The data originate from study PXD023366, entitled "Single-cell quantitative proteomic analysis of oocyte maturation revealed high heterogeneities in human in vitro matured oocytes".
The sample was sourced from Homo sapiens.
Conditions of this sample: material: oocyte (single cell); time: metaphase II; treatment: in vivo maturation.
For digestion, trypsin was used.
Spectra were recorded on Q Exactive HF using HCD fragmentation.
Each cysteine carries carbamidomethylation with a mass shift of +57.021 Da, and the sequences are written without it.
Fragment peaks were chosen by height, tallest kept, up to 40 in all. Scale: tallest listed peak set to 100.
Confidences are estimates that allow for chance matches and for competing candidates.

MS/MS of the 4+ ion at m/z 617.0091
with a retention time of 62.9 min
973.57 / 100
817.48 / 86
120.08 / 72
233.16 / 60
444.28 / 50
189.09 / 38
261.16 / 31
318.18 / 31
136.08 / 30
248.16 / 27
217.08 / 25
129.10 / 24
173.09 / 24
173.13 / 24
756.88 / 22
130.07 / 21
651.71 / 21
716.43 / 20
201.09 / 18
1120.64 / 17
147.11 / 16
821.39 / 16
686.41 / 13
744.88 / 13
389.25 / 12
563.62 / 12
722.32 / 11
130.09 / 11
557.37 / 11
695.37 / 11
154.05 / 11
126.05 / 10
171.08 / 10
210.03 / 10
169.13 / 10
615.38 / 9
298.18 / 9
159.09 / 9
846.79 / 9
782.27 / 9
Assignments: 129.10 y1-18 | 130.09 y1-17 | 136.08 immonium Y | 147.11 y1 | 159.09 immonium W | 189.09 a2 | 217.08 b2 | 248.16 y2 | 298.18 internal-PVT | 444.28 y4 | 557.37 y5 | 686.41 y6
Interpretation: SESLDDGSPCTDWYQELPVTK with a calcium ion in place of two protons (+37.947 Da); the site is not settled (tentative)